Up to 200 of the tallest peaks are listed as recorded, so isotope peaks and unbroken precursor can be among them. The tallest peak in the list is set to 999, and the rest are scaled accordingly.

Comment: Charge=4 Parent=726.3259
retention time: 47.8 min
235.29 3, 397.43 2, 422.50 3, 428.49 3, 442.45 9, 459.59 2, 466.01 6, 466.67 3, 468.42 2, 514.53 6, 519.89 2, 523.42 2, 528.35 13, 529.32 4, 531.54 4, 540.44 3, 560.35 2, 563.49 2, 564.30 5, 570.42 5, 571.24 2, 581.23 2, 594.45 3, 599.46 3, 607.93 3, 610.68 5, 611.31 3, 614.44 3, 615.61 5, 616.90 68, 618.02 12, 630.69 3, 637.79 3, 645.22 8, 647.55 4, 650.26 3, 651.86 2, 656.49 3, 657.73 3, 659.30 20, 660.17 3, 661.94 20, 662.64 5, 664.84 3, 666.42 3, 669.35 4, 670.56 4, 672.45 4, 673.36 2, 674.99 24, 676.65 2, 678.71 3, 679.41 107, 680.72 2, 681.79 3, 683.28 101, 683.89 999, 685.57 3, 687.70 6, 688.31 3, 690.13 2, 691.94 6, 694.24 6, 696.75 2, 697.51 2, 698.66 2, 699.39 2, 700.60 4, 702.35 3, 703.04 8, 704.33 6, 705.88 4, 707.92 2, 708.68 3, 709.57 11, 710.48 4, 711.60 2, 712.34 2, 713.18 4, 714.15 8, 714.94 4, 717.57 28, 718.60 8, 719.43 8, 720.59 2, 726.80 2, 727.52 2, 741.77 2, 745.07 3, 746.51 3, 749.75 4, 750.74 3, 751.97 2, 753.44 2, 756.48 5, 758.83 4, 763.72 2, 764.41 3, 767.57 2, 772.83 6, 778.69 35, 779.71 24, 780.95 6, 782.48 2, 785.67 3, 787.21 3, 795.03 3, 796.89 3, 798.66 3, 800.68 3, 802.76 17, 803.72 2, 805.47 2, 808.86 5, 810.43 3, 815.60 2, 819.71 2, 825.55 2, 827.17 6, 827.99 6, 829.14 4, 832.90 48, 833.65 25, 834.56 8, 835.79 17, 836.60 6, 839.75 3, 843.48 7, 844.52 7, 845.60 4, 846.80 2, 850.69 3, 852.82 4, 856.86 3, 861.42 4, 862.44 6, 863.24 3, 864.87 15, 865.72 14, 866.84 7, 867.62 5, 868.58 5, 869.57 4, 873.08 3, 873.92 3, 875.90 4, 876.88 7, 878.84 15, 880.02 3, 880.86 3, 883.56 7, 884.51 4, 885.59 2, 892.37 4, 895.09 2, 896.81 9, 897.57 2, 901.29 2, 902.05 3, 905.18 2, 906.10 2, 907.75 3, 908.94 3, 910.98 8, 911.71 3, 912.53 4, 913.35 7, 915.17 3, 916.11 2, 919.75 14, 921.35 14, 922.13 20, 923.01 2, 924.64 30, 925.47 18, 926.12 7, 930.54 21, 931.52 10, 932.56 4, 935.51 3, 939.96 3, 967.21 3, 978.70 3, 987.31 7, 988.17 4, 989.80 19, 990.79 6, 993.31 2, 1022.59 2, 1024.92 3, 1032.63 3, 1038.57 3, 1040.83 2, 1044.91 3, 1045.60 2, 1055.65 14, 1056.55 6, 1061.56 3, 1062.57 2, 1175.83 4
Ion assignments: 930.54 [y8], 924.64 [y16 2+], 616.90 [y16 3+], 778.69 [y20 3+], 832.90 [y21 3+ +Y], 931.52 [y8 13C]
Peptide call: GDPHYSFNHPFSINN(deam)LMSSSEQQHK
Match confidence: speculative
Next best: GDPHYSFNHPFSIN(deam)NLMSSSEQQHK [speculative]; GDPHYSFN(deam)HPFSINNLMSSSEQQHK [speculative]
Same sequence; the site is what is uncertain.

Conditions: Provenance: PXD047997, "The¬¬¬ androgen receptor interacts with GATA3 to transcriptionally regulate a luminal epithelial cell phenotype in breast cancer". This sample is of Homo sapiens origin. Sample conditions: material: breast cancer cell line chromatin; extract: chromatin immunoprecipitation (RIME). Digestion enzyme: trypsin. How were the spectra acquired? On LTQ Orbitrap Velos, using CID. The fragment scans are low resolution (about ±0.5 m/z).